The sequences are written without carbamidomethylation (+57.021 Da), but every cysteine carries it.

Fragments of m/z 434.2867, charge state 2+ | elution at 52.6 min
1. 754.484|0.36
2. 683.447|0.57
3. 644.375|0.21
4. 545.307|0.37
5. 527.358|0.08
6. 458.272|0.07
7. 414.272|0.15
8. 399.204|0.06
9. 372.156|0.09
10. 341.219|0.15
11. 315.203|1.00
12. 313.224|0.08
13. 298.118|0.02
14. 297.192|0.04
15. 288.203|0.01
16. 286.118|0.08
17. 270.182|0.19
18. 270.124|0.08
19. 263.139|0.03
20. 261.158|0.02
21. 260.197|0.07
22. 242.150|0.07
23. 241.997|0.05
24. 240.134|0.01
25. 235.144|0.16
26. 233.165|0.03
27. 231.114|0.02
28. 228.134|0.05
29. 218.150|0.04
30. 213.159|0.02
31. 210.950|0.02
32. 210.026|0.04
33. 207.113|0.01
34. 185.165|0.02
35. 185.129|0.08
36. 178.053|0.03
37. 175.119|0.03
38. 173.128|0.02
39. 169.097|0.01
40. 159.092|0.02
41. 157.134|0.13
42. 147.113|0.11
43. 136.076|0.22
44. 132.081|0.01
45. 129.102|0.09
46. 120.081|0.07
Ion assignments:
y1-H2O: 129.102
y1: 147.113
a2: 157.134
internal PA: 169.097
b2: 185.129
internal VL-CO: 185.165
internal VL: 213.159
y2: 218.150
internal AGV: 228.134
b3: 242.150
internal GVL: 270.182
y3-H2O: 297.192
a4: 313.224
y3: 315.203
b4: 341.219
y4: 414.272
y5: 527.358
y7: 683.447
y8: 754.484
Possible identities:
#1 IAGVLVPAK, 99%
Chemical formula: C41H74N10O10
Mass error: -0.1 ppm
Matched intensity: 64%
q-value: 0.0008
Protein match: Epiplakin (EPPK1, P58107)
Neutral mass: 866.559 Da
Order not shown by the fragments: none

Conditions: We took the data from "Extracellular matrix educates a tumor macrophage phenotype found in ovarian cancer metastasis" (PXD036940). Sample: Homo sapiens. The study asks whether the tumor extracellular matrix directly educates tumor-associated macrophage phenotypes in ovarian cancer omental metastasis. Patient metastatic tissues were decellularized, and their ECM composition was profiled by ECM-focused proteomics; these profiles were grouped into ECM composition groups and related to disease score and immune cell counts. Monocytes were then cultured on the decellularized tissues. The sample: clinical group: ovarian cancer metastasis; extract: ECM enrichment, urea solubilization, trypsin digest. Peptides were generated by digestion with trypsin. These spectra were measured on Q Exactive.